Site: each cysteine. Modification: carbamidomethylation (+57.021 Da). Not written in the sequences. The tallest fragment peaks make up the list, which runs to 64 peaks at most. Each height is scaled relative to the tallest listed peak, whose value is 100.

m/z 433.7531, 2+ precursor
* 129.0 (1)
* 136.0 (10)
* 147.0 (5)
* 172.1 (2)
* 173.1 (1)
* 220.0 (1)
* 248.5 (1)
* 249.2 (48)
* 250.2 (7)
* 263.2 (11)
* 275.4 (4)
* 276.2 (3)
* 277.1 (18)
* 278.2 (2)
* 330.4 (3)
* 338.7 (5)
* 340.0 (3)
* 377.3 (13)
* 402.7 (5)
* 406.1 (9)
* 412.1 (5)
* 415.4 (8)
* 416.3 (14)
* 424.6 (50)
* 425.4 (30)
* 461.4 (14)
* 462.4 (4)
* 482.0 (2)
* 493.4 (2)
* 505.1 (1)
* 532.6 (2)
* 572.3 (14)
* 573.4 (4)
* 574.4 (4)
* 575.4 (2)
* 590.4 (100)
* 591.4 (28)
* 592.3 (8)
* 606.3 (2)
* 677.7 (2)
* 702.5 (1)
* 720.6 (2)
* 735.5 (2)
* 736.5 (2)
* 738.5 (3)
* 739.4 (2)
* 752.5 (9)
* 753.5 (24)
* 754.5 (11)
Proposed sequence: LYESVKK - 99%
Formula: C40H67N9O12 | Calculated monoisotopic mass: 865.4909 Da | Precursor mass error: +0.8 ppm | Species: Homo sapiens | Precursor neutral mass: 865.492 Da | Residues whose order the peaks leave open: none
Explained peaks:
mz,ion
136.0,imm(Y)
147.0,y1
249.2,a2
277.1,b2
377.3,y6++
406.1,b3
424.6,parent-H2O++
461.4,y4
462.4,y4 M+1
493.4,b4
572.3,y5-H2O
574.4,b5-H2O
590.4,y5
591.4,y5 M+1
592.3,b5
735.5,y6-H2O
753.5,y6
754.5,y6 M+1

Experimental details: Taxonomy: Homo sapiens. The digest was prepared with trypsin. Expect fragment mass errors of up to 0.5 m/z.